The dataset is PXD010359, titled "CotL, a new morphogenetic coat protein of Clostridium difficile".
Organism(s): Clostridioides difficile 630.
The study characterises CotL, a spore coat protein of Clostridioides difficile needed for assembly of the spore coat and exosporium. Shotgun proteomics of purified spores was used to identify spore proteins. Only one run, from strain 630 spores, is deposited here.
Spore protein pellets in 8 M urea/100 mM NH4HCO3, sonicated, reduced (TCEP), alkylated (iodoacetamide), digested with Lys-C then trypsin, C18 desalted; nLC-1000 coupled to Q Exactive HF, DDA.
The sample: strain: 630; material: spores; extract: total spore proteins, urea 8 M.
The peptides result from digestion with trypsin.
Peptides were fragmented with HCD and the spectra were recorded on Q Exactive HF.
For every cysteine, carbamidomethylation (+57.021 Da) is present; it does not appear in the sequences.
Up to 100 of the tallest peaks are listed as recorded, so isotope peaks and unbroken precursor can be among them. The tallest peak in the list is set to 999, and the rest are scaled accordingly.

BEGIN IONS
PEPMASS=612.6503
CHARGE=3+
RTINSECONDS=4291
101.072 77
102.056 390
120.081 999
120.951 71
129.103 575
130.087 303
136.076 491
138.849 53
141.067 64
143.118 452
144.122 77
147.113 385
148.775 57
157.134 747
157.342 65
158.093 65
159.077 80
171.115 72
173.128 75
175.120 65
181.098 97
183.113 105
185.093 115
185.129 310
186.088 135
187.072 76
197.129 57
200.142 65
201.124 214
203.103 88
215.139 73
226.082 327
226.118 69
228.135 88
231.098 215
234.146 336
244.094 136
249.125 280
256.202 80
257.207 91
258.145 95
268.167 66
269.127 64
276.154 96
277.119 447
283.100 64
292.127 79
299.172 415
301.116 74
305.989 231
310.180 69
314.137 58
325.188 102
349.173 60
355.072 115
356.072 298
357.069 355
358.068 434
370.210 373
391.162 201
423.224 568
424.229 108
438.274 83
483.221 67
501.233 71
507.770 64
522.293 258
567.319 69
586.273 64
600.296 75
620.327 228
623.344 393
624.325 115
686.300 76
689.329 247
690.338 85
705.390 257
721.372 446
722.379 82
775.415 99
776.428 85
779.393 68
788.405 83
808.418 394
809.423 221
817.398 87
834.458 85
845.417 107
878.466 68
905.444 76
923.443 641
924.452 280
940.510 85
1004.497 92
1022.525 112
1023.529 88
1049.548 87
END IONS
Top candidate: ALNALTTEVDGQTVFEK
Estimated confidence: 99%
Modifications: none
Molecular formula: C80H130N20O29
Calculated monoisotopic mass: 1834.9313 Da
Intensity explained: 46%
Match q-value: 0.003
Explained peaks:
- 147.113: y(1)
- 276.154: y(2)
- 423.224: y(3)
- 522.293: y(4)
- 623.344: y(5)
- 808.418: y(7)
- 923.443: y(8)
- 1022.525: y(9)
- 185.129: b(2)
- 299.172: b(3)
- 370.210: b(4)
- 129.103: y(1)-H2O
- 130.087: y(1)-NH3
- 258.145: y(2)-H2O
- 905.444: y(8)-H2O
- 1004.497: y(9)-H2O
- 817.398: y(15)-H2O^2
- 567.319: b(6)-NH3
- 157.134: a(2)
- 301.116: DGQ internal
- 101.072: imm Q
- 102.056: imm E
- 120.081: imm F
- 424.229: y(3)+i
- 809.423: y(7)+i
- 924.452: y(8)+i
- 1023.529: y(9)+i